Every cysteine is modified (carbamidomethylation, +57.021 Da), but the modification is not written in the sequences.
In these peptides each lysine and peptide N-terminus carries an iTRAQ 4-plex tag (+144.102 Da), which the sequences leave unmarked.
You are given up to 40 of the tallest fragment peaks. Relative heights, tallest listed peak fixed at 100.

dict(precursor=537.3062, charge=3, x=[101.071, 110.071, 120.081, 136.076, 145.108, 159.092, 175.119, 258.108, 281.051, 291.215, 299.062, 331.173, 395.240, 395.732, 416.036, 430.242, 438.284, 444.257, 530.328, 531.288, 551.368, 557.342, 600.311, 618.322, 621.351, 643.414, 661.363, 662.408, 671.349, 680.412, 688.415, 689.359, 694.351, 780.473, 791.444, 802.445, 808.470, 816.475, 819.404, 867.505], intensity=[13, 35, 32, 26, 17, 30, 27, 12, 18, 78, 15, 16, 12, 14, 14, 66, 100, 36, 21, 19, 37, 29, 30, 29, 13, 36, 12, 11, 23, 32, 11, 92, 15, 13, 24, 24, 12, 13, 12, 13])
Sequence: GEILWSHLELLR
Match confidence: 90%
Modified residues: only the fixed ones | Chemical formula: C72[13C]3H120N19[15N]O19 | Precursor mass error: -8.8 ppm | Share of listed intensity explained: 25% | Backbone bonds with an ion: 8 of 11 | Protein: GA-binding protein alpha chain (Gabpa, Q00422) | Stretches of unproven order: G1-E2, E9-L11
Annotation: 175.12: y1 | 530.33: y4 | 643.41: y5 | 780.47: y6 | 867.51: y7 | 331.17: b2 | 444.26: b3 | 557.34: b4 | 110.07: imm. H | 159.09: imm. W | 145.11: cleaved tag

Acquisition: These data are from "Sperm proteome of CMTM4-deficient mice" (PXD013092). Sample from Mus musculus. Sample details: material: sperm; itraq mix: Cmtm4 knockout and wild type. Cleaved with trypsin. Acquisition instrument: Q Exactive.